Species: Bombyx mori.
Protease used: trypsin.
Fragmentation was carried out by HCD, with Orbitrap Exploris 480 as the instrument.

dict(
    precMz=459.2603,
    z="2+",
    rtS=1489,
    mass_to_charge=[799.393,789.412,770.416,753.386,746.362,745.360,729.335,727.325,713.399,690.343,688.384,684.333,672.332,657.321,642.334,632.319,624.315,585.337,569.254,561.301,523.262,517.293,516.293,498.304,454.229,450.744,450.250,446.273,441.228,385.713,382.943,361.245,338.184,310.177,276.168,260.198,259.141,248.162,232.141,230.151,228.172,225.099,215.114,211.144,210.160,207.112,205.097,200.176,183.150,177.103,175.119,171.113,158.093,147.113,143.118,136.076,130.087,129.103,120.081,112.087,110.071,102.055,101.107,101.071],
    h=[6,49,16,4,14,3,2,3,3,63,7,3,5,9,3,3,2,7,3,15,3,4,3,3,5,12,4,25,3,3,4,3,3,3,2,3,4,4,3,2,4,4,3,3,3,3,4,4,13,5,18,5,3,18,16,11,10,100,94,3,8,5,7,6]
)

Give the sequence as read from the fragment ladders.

The precursor sits at m/z 459.2603 with charge 2+, so the neutral mass is 916.506 Da.

y ladder from the C-terminus, baseline water + proton = 19.018:
y1 175.119: +156.101 = R
y2 276.168: +101.049 = T
y4 446.273: +170.105 = a gap that fits A + V, or G + L/I (order open)
y5 561.301: +115.028 = D
y6 690.343: +129.042 = E
y7 789.412: +99.069 = V
Delta (MH+ - last y): 128.10 = K

Reading, N- to C-terminus: KVED[gap 170.105]TR (unresolved stretches are given as masses).

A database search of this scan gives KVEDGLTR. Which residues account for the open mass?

170.105 Da is GL, whose residues add up to 170.106.
Peptide mass: 916.498 Da (calculated).

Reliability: fairly confident, 90%
Fragment matches: y6 (690.34), y7 (789.41), y4 (446.27), y1 (175.12), y5 (561.30), parent-NH3²⁺ (450.74), a1 (101.11), y6-H2O (672.33), immonium E (102.06), b4-H2O (454.23), y2-NH3 (259.14), parent-H2O²⁺ (450.25), b2 (228.17), a2 (200.18), b2-NH3 (211.14), y1-NH3 (158.09), immonium R-NH3 (112.09), b2-H2O (210.16), y2 (276.17)
Apparently also in the isolation window: FGQSHLTK (2+, m/z 459.25): y1 (147.11), b2 (205.10), y2 (248.16), y3 (361.25), y4 (498.30), y5 (585.34), y6 (713.40), y7 (770.42)